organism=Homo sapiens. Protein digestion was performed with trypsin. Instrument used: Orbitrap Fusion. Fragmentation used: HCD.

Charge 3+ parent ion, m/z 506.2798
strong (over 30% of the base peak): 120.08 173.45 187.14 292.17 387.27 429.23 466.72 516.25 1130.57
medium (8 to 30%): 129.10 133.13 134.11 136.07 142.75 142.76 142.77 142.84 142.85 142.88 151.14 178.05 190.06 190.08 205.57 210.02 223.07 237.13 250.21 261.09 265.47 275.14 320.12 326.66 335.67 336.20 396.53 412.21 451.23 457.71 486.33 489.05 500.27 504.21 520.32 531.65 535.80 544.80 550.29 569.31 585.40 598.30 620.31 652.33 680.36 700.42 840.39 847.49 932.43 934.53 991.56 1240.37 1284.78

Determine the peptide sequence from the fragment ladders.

The precursor's neutral mass is 1515.818 Da, given m/z 506.2798 and charge 3+.

Reading the y ions from the C-terminus, with water plus a proton (19.018) as the start:
y1 151.14: +132.12 = K(+4.03)
y2 250.21: +99.07 = V
y3 387.27: +137.06 = H
y4 486.33: +99.06 = V
y5 585.40: +99.07 = V
y6 700.42: +115.02 = D
y7 847.49: +147.07 = F
y8 934.53: +87.04 = S
y9 991.56: +57.03 = G
From the final y ion to the full peptide (MH+): 525.26 = unidentified residues

The b ladder begins at 1.007 (a proton) and is read from the N-terminus:
b2 292.17: +291.16 = a gap that may be K + Y (this step gives no order)
b3 429.23: +137.06 = H
b? 932.43: +503.20 = unidentified residues
b? 1130.57: +198.14 = tentatively V + V
From the final b ion to the whole peptide (MH+ minus water): 368.24 = unidentified residues

From b 429.23, y 991.56 and the neutral mass: 97.04 = P

From these steps alone: {291.16}HPGSFDVVHVK(+4).

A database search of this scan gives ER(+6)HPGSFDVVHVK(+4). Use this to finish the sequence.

ER(+6) accounts for the 291.16 gap (calc. 291.164).
Whole peptide: calculated 1515.819 Da, measured 1515.818.

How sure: confident, 99%
Fragment ions:
151.14: y1
250.21: y2
387.27: y3
486.33: y4
585.40: y5
700.42: y6
847.49: y7
934.53: y8
991.56: y9
544.80: y10²⁺
292.17: b2
429.23: b3
335.67: b6²⁺
932.43: b8
466.72: b8²⁺
516.25: b9²⁺
1130.57: b10
133.13: y1-H2O
134.11: y1-NH3
535.80: y10-H2O²⁺
275.14: b2-NH3
652.33: b6-H2O
326.66: b6-H2O²⁺
457.71: b8-H2O²⁺
500.27: parent-H2O³⁺
237.13: VH internal
336.20: VVH internal
120.08: Imm-F